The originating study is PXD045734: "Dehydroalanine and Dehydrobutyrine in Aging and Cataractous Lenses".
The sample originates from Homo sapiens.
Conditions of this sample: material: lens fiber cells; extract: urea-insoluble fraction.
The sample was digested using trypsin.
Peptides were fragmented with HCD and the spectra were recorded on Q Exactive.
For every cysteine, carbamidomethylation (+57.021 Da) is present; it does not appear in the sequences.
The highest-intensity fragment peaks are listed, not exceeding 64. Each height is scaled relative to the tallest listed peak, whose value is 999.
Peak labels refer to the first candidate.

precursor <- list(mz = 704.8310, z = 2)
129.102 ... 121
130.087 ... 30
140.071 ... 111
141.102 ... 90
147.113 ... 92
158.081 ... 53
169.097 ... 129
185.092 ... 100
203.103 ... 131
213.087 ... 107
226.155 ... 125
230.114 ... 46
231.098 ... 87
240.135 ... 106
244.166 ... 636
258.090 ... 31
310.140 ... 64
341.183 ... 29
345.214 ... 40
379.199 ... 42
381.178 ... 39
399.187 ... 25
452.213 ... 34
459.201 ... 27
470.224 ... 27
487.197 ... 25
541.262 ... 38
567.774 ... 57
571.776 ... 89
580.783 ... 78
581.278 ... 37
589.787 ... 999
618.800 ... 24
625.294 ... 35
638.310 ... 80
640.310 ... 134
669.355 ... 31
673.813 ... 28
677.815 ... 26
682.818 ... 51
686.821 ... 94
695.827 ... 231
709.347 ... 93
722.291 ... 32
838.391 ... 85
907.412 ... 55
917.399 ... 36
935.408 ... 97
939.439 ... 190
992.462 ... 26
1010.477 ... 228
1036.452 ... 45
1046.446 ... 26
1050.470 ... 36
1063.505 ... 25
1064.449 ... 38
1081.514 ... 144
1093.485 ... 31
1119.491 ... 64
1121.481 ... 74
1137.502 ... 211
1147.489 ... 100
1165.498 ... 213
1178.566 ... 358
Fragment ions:
y12++: 589.787
y2: 244.166
y12: 1178.566
precursor-H2O++: 695.827
y10: 1010.477
b12: 1165.498
a12: 1137.502
y9: 939.439
y11: 1081.514
y13++: 640.310
a2: 203.103
int(PA): 169.097
y2-H2O: 226.155
y1-H2O: 129.102
b2-H2O: 213.087
int(PAA): 240.135
int(PS): 185.092
b12-H2O: 1147.489
y1: 147.113
int(PA-CO): 141.102
b2: 231.098
y8: 838.391
y12-H2O++: 580.783
b3-H2O: 310.140
a11: 1036.452
y3: 345.214
b4-H2O: 381.178
y11++: 541.262
b11: 1064.449
y12-NH3++: 581.278
b5-H2O: 452.213
b7: 722.291
y7-H2O: 669.355
y1-NH3: 130.087
int(TPAA): 341.183
b5: 470.224
y10-H2O: 992.462
b11-H2O: 1046.446
y11-H2O: 1063.505
b4: 399.187
Assignment: ETPAATEAPSSTPK plus a sodium ion in place of a proton (+21.982 Da), site not determined, probability 90%
From protein: Brain acid soluble protein 1 (BASP1, P80723)
Residues: 185-198
Precursor neutral mass: 1407.647 Da